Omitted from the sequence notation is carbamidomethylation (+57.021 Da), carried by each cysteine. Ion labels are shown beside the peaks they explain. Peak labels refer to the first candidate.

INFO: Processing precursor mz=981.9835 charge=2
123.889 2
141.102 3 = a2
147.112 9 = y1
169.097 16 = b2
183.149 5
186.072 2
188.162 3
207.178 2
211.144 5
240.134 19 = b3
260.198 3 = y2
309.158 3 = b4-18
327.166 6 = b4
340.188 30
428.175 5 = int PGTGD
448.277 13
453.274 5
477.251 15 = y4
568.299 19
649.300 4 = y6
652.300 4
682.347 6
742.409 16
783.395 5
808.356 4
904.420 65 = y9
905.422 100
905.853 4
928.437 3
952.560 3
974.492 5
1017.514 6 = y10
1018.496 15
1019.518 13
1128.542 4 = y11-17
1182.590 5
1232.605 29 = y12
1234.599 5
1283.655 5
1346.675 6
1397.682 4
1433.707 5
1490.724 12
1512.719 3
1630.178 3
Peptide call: PAASFGSISQLPGTGDCGIK
Confidence: 0.99
Monoisotopic mass: 1961.9517 Da | Bonds covered: 10 of 19 | Taxon: Trichoplusia ni | Precursor neutral mass: 1961.952 Da

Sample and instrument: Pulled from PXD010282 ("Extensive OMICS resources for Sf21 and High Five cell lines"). The study's record names Spodoptera frugiperda and Trichoplusia ni. The sample: strain: High Five; material: cells; extract: tryptic peptides, high pH reversed-phase prefractionated; method: MaxQuant Andromeda peak list, HCD FTMS. Cleaved with trypsin. The peak lists were processed by MaxQuant, which moves fragments of known charge to their 1+ m/z.